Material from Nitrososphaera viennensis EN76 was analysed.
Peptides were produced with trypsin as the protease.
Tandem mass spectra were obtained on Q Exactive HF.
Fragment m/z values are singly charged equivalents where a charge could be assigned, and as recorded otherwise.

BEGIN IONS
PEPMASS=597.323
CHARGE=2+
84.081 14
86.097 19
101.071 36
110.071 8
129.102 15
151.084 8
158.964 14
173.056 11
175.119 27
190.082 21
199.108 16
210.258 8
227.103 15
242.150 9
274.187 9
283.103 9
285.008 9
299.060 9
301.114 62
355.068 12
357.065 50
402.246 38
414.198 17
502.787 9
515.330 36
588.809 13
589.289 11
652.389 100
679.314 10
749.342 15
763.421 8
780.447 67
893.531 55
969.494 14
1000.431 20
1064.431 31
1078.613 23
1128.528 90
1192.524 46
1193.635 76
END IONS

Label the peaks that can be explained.
86.097 Imm-L/I, 101.071 Imm-Q, 110.071 Imm-H, 173.056 b2+, 175.119 y1+, 242.150 internal-QL, 274.187 y2+, 283.103 b3-H2O+, 301.114 b3+, 402.246 y3+, 414.198 b4+, 502.787 y8-NH3++, 515.330 y4+, 588.809 prec-NH3++, 652.389 y5+, 679.314 b6+, 763.421 y6-NH3+, 780.447 y6+, 893.531 y7+, 1078.613 y9+, 1193.635 prec+

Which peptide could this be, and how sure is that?
1. DGQLQHIQVR, 99%